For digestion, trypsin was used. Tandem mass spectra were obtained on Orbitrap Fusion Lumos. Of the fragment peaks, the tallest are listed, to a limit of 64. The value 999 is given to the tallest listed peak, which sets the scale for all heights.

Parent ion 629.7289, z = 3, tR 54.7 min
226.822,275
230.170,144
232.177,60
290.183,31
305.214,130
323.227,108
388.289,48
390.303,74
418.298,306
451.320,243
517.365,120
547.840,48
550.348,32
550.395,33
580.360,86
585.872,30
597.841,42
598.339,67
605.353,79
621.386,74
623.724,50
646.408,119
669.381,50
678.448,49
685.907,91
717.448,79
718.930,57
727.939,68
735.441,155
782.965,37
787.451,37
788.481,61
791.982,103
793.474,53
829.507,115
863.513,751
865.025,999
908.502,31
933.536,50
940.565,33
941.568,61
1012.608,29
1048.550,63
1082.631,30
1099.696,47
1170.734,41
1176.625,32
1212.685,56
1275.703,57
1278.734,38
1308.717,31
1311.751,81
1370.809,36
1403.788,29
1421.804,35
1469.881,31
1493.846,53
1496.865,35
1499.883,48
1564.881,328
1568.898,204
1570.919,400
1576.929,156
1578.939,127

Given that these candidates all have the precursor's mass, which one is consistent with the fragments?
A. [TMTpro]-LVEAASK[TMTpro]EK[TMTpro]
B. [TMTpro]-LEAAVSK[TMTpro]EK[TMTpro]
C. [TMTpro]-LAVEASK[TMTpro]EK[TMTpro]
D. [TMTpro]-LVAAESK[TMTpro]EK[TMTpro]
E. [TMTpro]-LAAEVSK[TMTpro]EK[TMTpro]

Answer: A ([TMTpro]-LVEAASK[TMTpro]EK[TMTpro]).

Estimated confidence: 99%
Assigned peaks: 451.320 = y1, 580.360 = y2, 1099.696 = y4, 550.348 = y4²⁺, 1170.734 = y5, 585.872 = y5²⁺, 621.386 = y6²⁺, 1370.809 = y7, 685.907 = y7²⁺, 1469.881 = y8, 735.441 = y8²⁺, 418.298 = b1, 517.365 = b2, 646.408 = b3, 717.448 = b4, 788.481 = b5, 718.930 = b8²⁺, 390.303 = a1, 623.724 = p-H2O³⁺, 305.214 = cleaved tag